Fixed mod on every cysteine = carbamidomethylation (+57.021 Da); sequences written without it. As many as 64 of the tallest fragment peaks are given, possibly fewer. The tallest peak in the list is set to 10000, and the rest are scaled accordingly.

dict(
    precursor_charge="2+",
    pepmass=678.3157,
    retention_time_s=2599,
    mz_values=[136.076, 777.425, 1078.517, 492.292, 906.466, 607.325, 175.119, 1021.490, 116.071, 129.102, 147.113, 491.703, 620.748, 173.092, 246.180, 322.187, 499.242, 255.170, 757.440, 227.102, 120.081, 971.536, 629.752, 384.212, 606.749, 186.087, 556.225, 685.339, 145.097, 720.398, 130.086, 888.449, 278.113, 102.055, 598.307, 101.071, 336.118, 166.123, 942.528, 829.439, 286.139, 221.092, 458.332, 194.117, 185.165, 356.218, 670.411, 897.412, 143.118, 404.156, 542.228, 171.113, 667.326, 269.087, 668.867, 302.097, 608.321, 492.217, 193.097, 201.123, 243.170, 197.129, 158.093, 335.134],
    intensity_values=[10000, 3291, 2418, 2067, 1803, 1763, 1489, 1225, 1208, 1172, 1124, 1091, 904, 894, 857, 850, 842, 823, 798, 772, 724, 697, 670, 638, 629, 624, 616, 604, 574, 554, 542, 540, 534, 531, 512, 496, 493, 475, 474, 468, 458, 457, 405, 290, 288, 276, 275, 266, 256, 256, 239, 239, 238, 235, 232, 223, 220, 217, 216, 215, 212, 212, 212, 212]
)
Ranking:
  GGYGDEGIDGIFR (prob. 99%)
PTMs: none
Mass error: +1.1 ppm
Matched intensity: 58%
Cleavages seen: 9 of 12
Protein match: Organic solvent tolerance protein (MXAN_2708, Q1D8U8)
Ion assignments:
y1 175.119
y2 322.187
y4 492.292
y5 607.325
y6 720.398
y7 777.425
y8 906.466
y9 1021.490
y10 1078.517
b3 278.113
b4 335.134
y1-NH3 158.093
y8-H2O 888.449
internal-GI-CO 143.118
internal-GI 171.113
internal-GY-CO 193.097
internal-GY 221.092
internal-GID 286.139
internal-GDE 302.097
internal-YGD 336.118
imm(E) 102.055
imm(F) 120.081
imm(Y) 136.076

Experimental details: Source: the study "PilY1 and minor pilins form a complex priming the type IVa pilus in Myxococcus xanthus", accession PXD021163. The sample comes from Myxococcus xanthus DK 1622. The sample: strain: DK1622 derivative. For digestion, trypsin was used. The instrument used was Q Exactive.